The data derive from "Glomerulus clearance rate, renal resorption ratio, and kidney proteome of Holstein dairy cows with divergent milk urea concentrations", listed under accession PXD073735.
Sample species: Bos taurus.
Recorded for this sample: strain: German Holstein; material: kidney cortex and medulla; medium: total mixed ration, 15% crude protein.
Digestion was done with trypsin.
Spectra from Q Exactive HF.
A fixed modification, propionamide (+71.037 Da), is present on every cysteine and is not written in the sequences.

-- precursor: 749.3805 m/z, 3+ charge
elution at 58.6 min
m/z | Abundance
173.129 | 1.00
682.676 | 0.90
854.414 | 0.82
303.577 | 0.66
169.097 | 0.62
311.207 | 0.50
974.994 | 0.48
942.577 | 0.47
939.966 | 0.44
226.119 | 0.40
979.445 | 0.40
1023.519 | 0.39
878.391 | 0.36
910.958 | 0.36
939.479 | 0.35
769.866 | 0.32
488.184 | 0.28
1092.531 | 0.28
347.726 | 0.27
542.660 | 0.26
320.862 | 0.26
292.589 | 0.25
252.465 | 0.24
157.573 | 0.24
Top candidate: SLPAGLGLSETQITSHGFDSTK
Conf.: good
Chemical formula: C97H156N26O35
Precursor mass error: -1.3 ppm
Explained intensity: 60%
Bonds covered: 8 of 21
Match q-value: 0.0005
Protein match: ADP ribosylation factor interacting protein 1 (ARFIP1, F1MAV2)
Location: 36-57
Protein's organism: Bos taurus
Neutral mass: 2245.120 Da
Ions assigned:
- y8+, 878.391
- y9+, 979.445
- y10+, 1092.531
- y16++, 854.414
- y17++, 910.958
- y18++, 939.479
- y19++, 974.994
- y20++, 1023.519
- y20+++, 682.676
- a2+, 173.129
- int PA, 169.097
- int PAG, 226.119